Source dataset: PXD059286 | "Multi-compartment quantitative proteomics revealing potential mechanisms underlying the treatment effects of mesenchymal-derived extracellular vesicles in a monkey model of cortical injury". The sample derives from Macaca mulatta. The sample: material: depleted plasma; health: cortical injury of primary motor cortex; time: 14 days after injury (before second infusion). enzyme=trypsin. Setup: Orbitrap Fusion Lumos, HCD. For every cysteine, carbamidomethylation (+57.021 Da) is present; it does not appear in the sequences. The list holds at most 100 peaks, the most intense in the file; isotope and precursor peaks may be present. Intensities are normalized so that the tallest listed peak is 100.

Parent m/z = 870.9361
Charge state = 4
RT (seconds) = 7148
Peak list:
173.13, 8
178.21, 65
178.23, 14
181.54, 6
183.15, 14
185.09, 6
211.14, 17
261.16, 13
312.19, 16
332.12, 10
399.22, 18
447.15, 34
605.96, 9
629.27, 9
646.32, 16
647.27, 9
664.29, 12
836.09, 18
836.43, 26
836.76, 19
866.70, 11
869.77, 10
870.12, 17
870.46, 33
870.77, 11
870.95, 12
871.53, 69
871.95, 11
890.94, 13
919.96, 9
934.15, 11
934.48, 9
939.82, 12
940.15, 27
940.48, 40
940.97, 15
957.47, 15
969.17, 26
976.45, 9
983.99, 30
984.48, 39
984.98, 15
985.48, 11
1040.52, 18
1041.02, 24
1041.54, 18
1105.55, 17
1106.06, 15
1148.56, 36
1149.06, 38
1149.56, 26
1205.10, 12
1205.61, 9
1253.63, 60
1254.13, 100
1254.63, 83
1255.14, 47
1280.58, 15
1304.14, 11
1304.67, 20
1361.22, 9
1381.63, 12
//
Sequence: QGYDLSPLTPLSELSVQCNRGEVKYPLCTR
Confidence: 0.90
Formula: C150H242N42O49S2
Monoisotopic mass: 3479.7177 Da
Error: -0.7 ppm
Protein's organism: Macaca mulatta
Peak labels:
- 183.15: int PL-CO
- 185.09: int SP
- 211.14: int PL
- 312.19: int PLT
- 332.12: b(3)-NH3
- 399.22: int SPLT
- 447.15: b(4)-NH3
- 646.32: y(5)
- 647.27: b(6)-NH3
- 664.29: b(6)
- 836.09: y(21)^3+
- 836.43: y(21)^3+ isotope
- 836.76: y(21)^3+ 2nd isotope
- 866.70: precursor-NH3^4+
- 890.94: y(14)^2+
- 939.82: y(24)^3+
- 940.15: y(24)^3+ isotope
- 940.48: y(15)^2+
- 940.97: y(15)^2+ isotope
- 957.47: b(9)-H2O
- 983.99: y(16)^2+
- 984.48: y(16)^2+ isotope
- 984.98: y(16)^2+ 2nd isotope
- 985.48: y(16)^2+ 3rd isotope
- 1040.52: y(17)^2+
- 1041.02: y(17)^2+ isotope
- 1148.56: y(19)^2+
- 1149.06: y(19)^2+ isotope
- 1149.56: y(19)^2+ 2nd isotope
- 1205.10: y(20)^2+
- 1205.61: y(20)^2+ isotope
- 1253.63: y(21)^2+
- 1254.13: y(21)^2+ isotope
- 1254.63: y(21)^2+ 2nd isotope
- 1255.14: y(21)^2+ 3rd isotope
- 1304.14: y(22)^2+